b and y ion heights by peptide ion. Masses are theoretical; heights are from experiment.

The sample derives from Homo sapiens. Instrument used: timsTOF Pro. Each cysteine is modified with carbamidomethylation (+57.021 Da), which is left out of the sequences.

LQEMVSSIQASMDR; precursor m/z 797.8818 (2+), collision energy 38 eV
994.462  1.00 [y9]
707.314  0.93 [y6]
579.255  0.84 [y5]
371.193  0.78 [b3]
242.150  0.70 [b2]
502.233  0.69 [b4]
907.430  0.61 [y8]
421.186  0.59 [y3]
820.398  0.50 [y7]
688.333  0.44 [b6]
1353.614  0.40 [y12]
508.218  0.38 [y4]
1093.531  0.36 [y10]
1224.571  0.32 [y11]
601.301  0.23 [b5]

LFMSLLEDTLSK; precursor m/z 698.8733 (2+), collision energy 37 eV
448.277  1.00 [y4]
1136.587  0.92 [y10]
347.229  0.75 [y3]
1005.546  0.70 [y9]
392.200  0.64 [b3]
479.232  0.61 [b4]
805.430  0.61 [y7]
261.160  0.58 [b2]
1283.655  0.50 [y11]
918.514  0.47 [y8]
692.346  0.45 [y6]
949.470  0.34 [b8]
563.304  0.26 [y5]

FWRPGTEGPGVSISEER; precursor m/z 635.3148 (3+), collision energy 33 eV
520.236  1.00 [y4]
720.352  0.87 [y6]
490.256  0.72 [b3]
876.442  0.69 [y8]
487.251  0.68 [y9(2+)]
785.895  0.57 [y15(2+)]
543.262  0.56 [b10(2+)]
931.442  0.52 [b8]
819.421  0.51 [y7]
304.162  0.47 [y2]
973.495  0.44 [y9]
707.844  0.38 [y14(2+)]
644.330  0.35 [b5]
878.934  0.34 [y16(2+)]
633.320  0.33 [y5]
466.225  0.31 [b8(2+)]
745.378  0.28 [b6]
1030.516  0.26 [y10]
659.318  0.25 [y13(2+)]
1085.516  0.22 [b10]
874.421  0.16 [b7]
592.796  0.05 [b11(2+)]
1384.701  0.05 [b13]

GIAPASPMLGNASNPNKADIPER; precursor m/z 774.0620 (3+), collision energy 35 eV
1040.018  1.00 [y20(2+)]
903.944  0.66 [b19(2+)]
798.410  0.63 [y15(2+)]
620.818  0.62 [y11(2+)]
577.302  0.55 [y10(2+)]
912.457  0.54 [y17(2+)]
520.280  0.48 [y9(2+)]
700.362  0.42 [y6]
514.298  0.42 [y4]
629.325  0.39 [y5]
741.868  0.38 [y14(2+)]
339.203  0.38 [b4]
991.492  0.37 [y19(2+)]
1240.628  0.32 [y11]
713.358  0.28 [y13(2+)]
1075.537  0.26 [y21(2+)]
401.214  0.26 [y3]
497.272  0.24 [b6]
828.457  0.15 [y7]
955.973  0.10 [y18(2+)]

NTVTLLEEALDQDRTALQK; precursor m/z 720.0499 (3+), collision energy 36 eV
694.362  1.00 [y12(2+)]
831.468  0.81 [y7]
885.947  0.73 [b16(2+)]
629.841  0.66 [y11(2+)]
871.968  0.62 [y15(2+)]
416.214  0.57 [b4]
815.426  0.54 [y14(2+)]
1187.638  0.54 [y10]
758.884  0.47 [y13(2+)]
922.492  0.42 [y16(2+)]
1074.554  0.38 [y9]
972.026  0.34 [y17(2+)]
959.527  0.06 [y8]

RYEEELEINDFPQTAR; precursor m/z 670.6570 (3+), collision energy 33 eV
719.383  1.00 [y6]
707.299  0.79 [b5]
949.426  0.76 [b7]
588.780  0.75 [b9(2+)]
781.378  0.74 [y13(2+)]
572.315  0.70 [y5]
834.410  0.62 [y7]
646.294  0.60 [b10(2+)]
449.214  0.58 [b3]
578.257  0.57 [b4]
948.453  0.55 [y8]
927.431  0.52 [y15(2+)]
1061.537  0.45 [y9]
1190.580  0.45 [y10]
475.262  0.43 [y4]
820.384  0.40 [b6]